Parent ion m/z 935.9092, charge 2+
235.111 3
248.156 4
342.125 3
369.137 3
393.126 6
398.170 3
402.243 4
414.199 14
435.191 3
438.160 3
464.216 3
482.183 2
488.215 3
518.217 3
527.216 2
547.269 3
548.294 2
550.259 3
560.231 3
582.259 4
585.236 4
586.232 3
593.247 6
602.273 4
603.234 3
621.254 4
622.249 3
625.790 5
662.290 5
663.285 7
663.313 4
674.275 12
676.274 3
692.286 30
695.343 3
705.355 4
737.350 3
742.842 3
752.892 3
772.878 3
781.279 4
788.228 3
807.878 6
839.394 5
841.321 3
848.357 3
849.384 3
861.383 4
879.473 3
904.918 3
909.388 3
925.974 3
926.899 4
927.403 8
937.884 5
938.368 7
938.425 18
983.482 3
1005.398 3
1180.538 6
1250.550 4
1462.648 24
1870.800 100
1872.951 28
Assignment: EEGASFAPAYDADGNQTK (tentative)
Ion assignments: 248.16 (y2+ +TK), 1250.55 (y12+), 625.79 (y12++), 742.84 (y14++ +SF), 621.25 (b6+), 692.29 (b7+ +A), 369.14 (b4-H2O+), 603.23 (b6-H2O+), 674.28 (b7-H2O+), 926.90 (precursor-H2O++), 927.40 (precursor-NH3++), 1870.80 (precursor+)

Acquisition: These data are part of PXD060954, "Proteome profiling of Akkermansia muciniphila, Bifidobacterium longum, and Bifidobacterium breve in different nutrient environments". The origin of the sample is Akkermansia muciniphila ATCC BAA-835. Experimental condition: strain: ATCC BAA-835; treatment: monoculture; medium: BHI base medium; material: cell pellet; time: 24 h. The peptides come from proteins digested with trypsin. Mass spectrometer: timsTOF Pro.